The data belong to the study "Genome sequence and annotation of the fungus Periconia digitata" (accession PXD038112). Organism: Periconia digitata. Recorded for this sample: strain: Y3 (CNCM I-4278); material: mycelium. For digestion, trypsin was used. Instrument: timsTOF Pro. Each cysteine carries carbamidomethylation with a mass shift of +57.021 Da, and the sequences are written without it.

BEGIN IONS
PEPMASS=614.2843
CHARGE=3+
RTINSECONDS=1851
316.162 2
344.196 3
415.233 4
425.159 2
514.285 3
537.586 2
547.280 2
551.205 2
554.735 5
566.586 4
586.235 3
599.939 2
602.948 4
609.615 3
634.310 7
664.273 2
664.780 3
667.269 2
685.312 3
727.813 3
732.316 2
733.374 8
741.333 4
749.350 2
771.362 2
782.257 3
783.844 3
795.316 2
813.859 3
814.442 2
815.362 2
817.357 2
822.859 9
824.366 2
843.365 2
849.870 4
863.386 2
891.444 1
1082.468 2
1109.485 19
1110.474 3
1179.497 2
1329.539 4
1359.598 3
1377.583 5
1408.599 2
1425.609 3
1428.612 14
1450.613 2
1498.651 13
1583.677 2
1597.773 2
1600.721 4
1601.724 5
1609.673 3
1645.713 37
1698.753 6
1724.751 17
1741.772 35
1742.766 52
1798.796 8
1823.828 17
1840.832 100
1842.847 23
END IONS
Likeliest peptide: VPFAVVGANAEVSTVDGR and an iron(III) ion in place of three protons (+52.911 Da), position not fixed by the fragments
Certainty: probable, 90%
Runners-up: none
Protein match: Septin-type G domain-containing protein (PDIGIT_LOCUS218, A0A9W4TZ78)
Residues: 261-278
Species: Periconia digitata
Fragment assignments: 316.162 int PFA, 344.196 b_3, 415.233 b_4, 547.280 y_5, 586.235 y_11^2+, 634.310 y_6, 664.273 y_13^2+, 733.374 y_7, 813.859 y_16-H2O^2+, 822.859 y_16^2+, 1377.583 b_14-H2O, 1408.599 y_14-H2O, 1724.751 y_17-NH3, 1741.772 y_17, 1742.766 y_17 iso1, 1840.832 p